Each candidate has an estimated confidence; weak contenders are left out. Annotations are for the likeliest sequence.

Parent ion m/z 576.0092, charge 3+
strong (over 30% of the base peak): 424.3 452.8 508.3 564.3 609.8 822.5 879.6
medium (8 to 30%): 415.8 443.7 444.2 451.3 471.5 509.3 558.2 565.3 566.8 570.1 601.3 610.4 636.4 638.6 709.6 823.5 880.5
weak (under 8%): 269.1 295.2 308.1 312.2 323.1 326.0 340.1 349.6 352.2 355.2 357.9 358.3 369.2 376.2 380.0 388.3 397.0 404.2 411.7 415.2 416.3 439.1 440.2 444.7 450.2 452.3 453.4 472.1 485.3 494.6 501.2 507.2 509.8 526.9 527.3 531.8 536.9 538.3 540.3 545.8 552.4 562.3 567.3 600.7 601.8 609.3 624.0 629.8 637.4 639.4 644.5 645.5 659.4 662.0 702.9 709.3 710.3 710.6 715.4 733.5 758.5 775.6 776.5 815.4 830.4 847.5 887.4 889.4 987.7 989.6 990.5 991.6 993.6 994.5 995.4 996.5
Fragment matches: 451.3 is y1, 508.3 is y2, 636.4 is y4, 847.5 is y6, 424.3 is y6^2+, 452.8 is y7^2+, 822.5 is b5, 879.6 is b6, 609.8 is b10^2+, 638.6 is b11^2+, 444.2 is y7-NH3^2+ or y7-H2O^2+, 570.1 is precursor-H2O^3+, 452.3 is y1 isotope, 637.4 is y4 isotope, 823.5 is b5 isotope, 880.5 is b6 isotope
Suggested sequence: (tmtpro)-VTGFLGPNGAGK(tmtpro)
ID confidence: almost certain
Elemental formula: C66[13C]14H130N16[15N]4O21
Monoisotopic mass: 1725.0070 Da
Explained intensity: 52%
Observed mass: 1725.006 Da
Stretches of unproven order: V1-L5, P7-N8, G9-A10

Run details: Organism: Streptomyces formicae. Recorded for this sample: material: whole-cell biomass; medium: SFM agar; time: 5 days growth. The protease used was trypsin. MS/MS on Orbitrap Eclipse, fragmentation by CID. Fragments were measured at unit resolution, so match them within 0.5 m/z.